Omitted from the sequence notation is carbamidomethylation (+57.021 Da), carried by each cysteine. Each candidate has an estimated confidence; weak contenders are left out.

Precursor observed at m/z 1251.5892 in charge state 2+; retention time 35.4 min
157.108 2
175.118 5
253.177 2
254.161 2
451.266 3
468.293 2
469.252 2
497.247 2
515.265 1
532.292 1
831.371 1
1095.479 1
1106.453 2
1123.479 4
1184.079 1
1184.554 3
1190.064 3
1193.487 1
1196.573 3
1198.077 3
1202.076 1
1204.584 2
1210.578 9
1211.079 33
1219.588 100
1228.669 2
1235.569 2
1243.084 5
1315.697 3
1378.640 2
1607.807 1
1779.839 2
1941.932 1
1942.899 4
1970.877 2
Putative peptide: RPNEGNYYESPVATASAYPLM[Oxidation]R [probable] or RPNEGNYYESPVATASAYP[Oxidation]LMR [unlikely]
Too few site-determining ions to place the modification firmly.
PTMs: oxidation on M21
Calculated monoisotopic mass: 2501.1645 Da
Precursor mass error: -0.3 ppm
Share of listed intensity explained: 68%
Cleavages seen: 6 of 21
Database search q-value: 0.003
Source protein: RagB/SusD family nutrient uptake outer membrane protein (CUB97_06185, A0A2M8M9H4)
Cleavage: one end was not made by the enzyme
Fragment assignments for the first candidate:
157.108 2 y1-H2O
175.118 5 y1
253.177 2 ?
254.161 2 b2
451.266 3 ?
468.293 2 y4-CH4SO
469.252 2 a4
497.247 2 b4
515.265 1 y4-NH3
532.292 1 y4
831.371 1 b7
1095.479 1 a9
1106.453 2 b9-NH3
1123.479 4 b9
1184.079 1 ?
1184.554 3 ?
1190.064 3 ?
1193.487 1 b10-NH3
1196.573 3 ?
1198.077 3 ?
1202.076 1 ?
1204.584 2 ?
1210.578 9 ?
1211.079 33 ?
1219.588 100 prec-CH4SO++
1228.669 2 y12-CH4SO
1235.569 2 ?
1243.084 5 prec-NH3++
1315.697 3 y13-CH4SO
1378.640 2 ?
1607.807 1 y15-CH4SO
1779.839 2 ?
1941.932 1 y18-CH4SO
1942.899 4 a18
1970.877 2 b18

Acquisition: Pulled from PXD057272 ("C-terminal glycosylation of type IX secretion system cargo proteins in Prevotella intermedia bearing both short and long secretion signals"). This sample is of Prevotella intermedia ATCC 25611 = DSM 20706 origin. Sample conditions: strain: ATCC 25611; medium: brain-heart infusion and tryptic soy broth with hemin, vitamin K and cysteine; time: 24 h growth. Proteins were cut into peptides with trypsin. Instrument of acquisition: Orbitrap Fusion Lumos.